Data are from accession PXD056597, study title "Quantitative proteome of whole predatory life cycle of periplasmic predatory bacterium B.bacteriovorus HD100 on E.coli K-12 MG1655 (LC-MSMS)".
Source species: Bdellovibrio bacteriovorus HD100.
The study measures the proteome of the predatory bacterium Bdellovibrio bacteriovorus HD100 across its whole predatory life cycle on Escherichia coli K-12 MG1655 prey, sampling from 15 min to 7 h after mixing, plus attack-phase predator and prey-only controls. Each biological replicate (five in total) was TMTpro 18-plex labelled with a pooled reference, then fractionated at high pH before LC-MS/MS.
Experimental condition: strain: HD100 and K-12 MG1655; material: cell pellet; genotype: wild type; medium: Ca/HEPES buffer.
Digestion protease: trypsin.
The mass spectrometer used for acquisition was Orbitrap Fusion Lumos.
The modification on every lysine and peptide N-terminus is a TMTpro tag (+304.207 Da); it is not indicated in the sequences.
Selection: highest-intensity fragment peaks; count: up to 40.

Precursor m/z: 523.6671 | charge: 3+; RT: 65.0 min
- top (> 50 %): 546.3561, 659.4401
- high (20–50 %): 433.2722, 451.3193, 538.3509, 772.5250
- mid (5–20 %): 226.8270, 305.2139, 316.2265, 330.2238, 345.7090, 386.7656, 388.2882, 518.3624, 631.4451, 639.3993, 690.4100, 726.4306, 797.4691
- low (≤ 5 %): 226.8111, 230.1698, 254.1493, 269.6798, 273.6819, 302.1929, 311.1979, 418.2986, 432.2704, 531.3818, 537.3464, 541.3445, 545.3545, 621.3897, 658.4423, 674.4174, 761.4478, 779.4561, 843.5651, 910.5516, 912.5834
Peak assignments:
451.3193: y1
538.3509: y2
269.6798: y2^2+
639.3993: y3
726.4306: y4
797.4691: y5
910.5516: y6
433.2722: b1
546.3561: b2
659.4401: b3
772.5250: b4
843.5651: b5
621.3897: y3-H2O
311.1979: y3-H2O^2+
779.4561: y5-H2O
912.5834: b6-H2O
518.3624: a2
631.4451: a3
305.2139: intact tag
Putative peptide: QLILASTSK, secure, 99%
Elemental formula: C58[13C]14H127N13[15N]4O20; Mass error: +0.0 ppm; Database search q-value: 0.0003; Source protein: 7-methyl-GTP pyrophosphatase (Bd2448, Q6MKE8); Protein's organism: Bdellovibrio bacteriovorus; Order not shown by the fragments: none